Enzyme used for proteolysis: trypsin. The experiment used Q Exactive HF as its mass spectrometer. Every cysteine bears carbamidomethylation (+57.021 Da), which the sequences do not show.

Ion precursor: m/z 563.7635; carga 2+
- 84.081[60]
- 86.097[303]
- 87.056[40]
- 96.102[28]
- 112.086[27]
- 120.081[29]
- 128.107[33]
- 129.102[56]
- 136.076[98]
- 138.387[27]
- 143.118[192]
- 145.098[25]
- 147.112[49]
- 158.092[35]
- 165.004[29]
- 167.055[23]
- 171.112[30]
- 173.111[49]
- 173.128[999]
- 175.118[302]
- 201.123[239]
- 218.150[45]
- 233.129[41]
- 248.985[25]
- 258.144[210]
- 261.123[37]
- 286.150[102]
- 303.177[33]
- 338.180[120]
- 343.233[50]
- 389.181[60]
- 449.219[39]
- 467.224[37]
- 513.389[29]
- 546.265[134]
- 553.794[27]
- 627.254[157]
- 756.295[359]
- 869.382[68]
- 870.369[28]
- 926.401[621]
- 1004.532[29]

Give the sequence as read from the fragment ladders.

A neutral mass of 1125.512 Da follows from the precursor at m/z 563.7635 with charge 2+.

y ladder, starting at 19.018 for water plus a proton, read from the C-terminus:
y1 175.118: +156.100 = R
y2 338.180: +163.062 = Y
y3 467.224: +129.044 = E
y4 627.254: +160.030 = C(+57.02)
y5 756.295: +129.041 = E
y6 869.382: +113.087 = L/I
y7 926.401: +57.019 = G
What is left from the last y ion to MH+: 200.12 = possibly L/I + S, or T + V

b ladder (N-terminus first), start = proton (1.007):
b2 201.123: +200.116 = possibly L/I + S, or T + V
b3 258.144: +57.021 = G

Putting the steps together: [gap 200.116]GLECEYR. This is not a full sequence. Mass does not tell L from I, so L stands for either.

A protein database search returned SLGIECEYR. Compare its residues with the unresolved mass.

The gap of 200.116 is SL, calculated 200.116.
Peptide mass: 1125.512 Da (calculated).

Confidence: confident
Peaks accounted for: 173.128 -> a_2 | 926.401 -> y_7 | 756.295 -> y_5 | 86.097 -> imm. L/I | 175.118 -> y_1 | 201.123 -> b_2 | 258.144 -> b_3 | 143.118 -> int LG-CO | 627.254 -> y_4 | 338.180 -> y_2 | 136.076 -> imm. Y | 869.382 -> y_6 | 467.224 -> y_3 | 158.092 -> y_1-NH3 | 171.112 -> int LG | 112.086 -> imm. R-NH3